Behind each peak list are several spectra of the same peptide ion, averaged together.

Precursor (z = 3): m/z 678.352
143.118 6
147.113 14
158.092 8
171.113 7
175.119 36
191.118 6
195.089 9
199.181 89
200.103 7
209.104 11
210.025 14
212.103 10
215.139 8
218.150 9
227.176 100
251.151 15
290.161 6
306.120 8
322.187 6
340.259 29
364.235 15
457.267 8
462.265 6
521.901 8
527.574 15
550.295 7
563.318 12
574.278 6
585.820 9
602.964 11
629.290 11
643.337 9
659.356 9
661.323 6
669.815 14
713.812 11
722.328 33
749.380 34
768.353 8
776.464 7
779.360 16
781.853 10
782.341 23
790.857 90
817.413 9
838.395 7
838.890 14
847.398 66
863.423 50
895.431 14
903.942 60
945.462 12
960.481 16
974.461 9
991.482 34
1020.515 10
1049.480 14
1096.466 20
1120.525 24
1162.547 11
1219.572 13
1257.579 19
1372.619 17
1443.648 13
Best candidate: ILILHADHEQNAS(fo)TSTVR, probability 0.95
Mods: formylation on S13
Organism: Escherichia coli
Order not shown by the fragments: A12-S13, S15-V17
Peak annotations: y1 = 175.119, y4 = 462.265, y5 = 563.318, y7 = 749.380, y8 = 863.423, y9 = 991.482, y10 = 1120.525, y11 = 1257.579, y11++ = 629.290, y12 = 1372.619, y13 = 1443.648, y13++ = 722.328, y14++ = 790.857, y15++ = 847.398, y16++ = 903.942, y16+++ = 602.964, y17++ = 960.481, b2 = 227.176, b3 = 340.259, b7 = 776.464, b8++ = 457.267, b10++ = 585.820, y1-NH3 = 158.092, y9-NH3 = 974.461, y13-NH3++ = 713.812, y14-H2O++ = 781.853, y14-NH3++ = 782.341, y15-H2O++ = 838.395, y15-NH3++ = 838.890, y16-NH3++ = 895.431, a2 = 199.181, int HA = 209.104, int LH = 251.151, int LHA = 322.187, int ILH = 364.235

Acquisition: This one is from Escherichia coli. Tandem mass spectra were obtained by HCD.